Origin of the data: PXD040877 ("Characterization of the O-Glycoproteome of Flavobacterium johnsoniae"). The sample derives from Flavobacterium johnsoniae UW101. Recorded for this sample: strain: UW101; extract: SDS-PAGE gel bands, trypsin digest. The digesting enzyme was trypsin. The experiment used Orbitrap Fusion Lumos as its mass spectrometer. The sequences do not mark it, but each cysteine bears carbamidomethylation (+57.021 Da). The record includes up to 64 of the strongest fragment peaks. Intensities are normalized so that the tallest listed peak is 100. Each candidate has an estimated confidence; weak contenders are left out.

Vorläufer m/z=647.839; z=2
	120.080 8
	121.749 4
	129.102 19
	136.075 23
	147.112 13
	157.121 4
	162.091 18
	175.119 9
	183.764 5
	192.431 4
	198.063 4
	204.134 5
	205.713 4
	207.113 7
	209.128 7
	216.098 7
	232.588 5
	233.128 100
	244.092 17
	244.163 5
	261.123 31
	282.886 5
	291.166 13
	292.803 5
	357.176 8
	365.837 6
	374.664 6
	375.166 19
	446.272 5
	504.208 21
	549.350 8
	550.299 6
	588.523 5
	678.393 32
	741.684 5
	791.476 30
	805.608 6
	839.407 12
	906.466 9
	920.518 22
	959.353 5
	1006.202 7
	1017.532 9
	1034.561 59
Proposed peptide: (+26)-AYNEIEVFRK
Est. probability: 80%
Could also be: anything else, probability 20%
Observed mass: 1293.663 Da
Ion assignments: 233.128 [a2], 1034.561 [y8], 678.393 [y5], 261.123 [b2], 791.476 [y6], 136.075 [immonium Y], 920.518 [y7], 504.208 [b4], 129.102 [y1-H2O], 375.166 [b3], 244.092 [int NE], 147.112 [y1], 1017.532 [y8-NH3], 120.080 [immonium F], 549.350 [y4], 357.176 [int NEI], 216.098 [int NE-CO]